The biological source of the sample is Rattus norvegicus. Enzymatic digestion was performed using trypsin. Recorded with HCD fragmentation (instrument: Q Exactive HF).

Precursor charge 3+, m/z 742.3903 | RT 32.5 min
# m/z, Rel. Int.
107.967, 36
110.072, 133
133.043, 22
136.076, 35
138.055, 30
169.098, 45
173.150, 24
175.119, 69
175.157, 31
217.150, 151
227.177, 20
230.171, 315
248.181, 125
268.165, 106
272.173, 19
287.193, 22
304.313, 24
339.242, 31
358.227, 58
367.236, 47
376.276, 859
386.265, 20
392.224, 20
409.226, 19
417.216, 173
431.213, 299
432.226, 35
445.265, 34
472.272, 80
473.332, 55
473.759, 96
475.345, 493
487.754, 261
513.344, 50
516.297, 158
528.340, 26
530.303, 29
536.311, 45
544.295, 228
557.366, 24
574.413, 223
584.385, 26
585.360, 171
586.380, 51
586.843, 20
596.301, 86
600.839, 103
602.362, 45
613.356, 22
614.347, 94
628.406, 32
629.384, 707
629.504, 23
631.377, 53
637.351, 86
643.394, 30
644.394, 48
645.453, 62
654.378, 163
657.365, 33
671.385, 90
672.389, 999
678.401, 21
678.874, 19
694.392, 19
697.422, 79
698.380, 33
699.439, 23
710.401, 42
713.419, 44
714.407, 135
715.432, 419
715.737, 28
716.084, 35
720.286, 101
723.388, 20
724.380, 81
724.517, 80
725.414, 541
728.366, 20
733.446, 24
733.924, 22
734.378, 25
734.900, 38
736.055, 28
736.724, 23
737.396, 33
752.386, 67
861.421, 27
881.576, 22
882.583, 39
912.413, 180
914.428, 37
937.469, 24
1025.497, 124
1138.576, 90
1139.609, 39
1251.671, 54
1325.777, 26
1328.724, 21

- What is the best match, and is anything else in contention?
  (tmt)-NHDQHLLLLC(cam)DTC(cam)K(tmt)
Confidence in the match: 0.98

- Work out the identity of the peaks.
  376.276  y1
536.311  y2
637.351  y3
752.386  y4
912.413  y5
1025.497  y6
1138.576  y7
1251.671  y8
596.301  b3
861.421  b5
431.213  b5^2+
487.754  b6^2+
544.295  b7^2+
600.839  b8^2+
737.396  b10^2+
734.378  y4-H2O
736.724  precursor-NH3^3+
110.072  imm(H)
133.043  imm(C(cam))
230.171  tag ion

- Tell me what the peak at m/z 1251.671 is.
  Ion y8 is the peak at m/z 1251.671: the last 8 residues (LLLCDTCK), charge 1+.